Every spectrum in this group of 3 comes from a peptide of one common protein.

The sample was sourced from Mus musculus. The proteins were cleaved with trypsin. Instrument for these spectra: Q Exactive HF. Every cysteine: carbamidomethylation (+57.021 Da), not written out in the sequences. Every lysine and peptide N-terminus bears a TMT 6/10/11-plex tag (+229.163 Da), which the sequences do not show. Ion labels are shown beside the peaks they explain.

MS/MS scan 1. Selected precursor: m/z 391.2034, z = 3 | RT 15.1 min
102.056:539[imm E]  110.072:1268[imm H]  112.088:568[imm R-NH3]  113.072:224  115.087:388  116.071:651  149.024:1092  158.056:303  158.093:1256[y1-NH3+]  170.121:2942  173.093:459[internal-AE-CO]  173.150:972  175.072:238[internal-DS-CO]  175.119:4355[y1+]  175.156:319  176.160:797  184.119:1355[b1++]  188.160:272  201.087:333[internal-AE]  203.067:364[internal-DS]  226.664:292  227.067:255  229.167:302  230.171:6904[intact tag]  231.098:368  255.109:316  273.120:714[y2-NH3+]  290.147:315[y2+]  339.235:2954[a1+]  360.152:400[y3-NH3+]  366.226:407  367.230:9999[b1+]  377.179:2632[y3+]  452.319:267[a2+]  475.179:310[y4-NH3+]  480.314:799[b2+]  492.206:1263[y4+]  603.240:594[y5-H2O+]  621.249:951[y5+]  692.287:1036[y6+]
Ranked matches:
1. HIAEDSDR (prob. 0.99)

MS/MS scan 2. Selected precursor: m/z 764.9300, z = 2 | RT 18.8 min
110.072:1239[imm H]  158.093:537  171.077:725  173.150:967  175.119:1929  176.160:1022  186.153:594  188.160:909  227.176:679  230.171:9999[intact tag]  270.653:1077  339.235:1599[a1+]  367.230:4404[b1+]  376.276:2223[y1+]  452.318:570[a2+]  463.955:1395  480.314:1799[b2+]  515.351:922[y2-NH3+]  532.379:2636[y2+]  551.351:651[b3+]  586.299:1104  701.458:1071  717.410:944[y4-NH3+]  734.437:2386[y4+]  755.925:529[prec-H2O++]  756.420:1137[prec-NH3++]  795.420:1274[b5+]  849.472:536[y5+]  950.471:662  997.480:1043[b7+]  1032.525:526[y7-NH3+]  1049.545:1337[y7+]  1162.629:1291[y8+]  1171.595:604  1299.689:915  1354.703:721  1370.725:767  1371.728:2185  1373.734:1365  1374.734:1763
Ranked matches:
1. HIAEDSDRK (prob. 0.99)

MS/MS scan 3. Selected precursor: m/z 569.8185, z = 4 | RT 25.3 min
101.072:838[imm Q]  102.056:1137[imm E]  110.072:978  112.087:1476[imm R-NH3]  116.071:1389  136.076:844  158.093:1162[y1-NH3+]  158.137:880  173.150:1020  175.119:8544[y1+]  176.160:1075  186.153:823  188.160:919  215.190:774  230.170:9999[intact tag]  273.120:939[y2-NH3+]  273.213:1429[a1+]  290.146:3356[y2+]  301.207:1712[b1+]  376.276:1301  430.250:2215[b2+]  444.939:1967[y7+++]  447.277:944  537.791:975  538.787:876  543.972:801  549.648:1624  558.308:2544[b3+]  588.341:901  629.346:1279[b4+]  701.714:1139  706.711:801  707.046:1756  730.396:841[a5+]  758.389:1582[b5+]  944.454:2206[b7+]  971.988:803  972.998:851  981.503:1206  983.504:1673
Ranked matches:
1. AEQAEADKKQAEDR (prob. 0.99)

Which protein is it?
Tropomyosin beta chain (Tpm2, P58774).

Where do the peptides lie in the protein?
AEQAEADKKQAEDR (22-35), HIAEDSDR (153-160), HIAEDSDRK (153-161).

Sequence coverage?
The coverage comes to 23 of 284 residues, or 8%.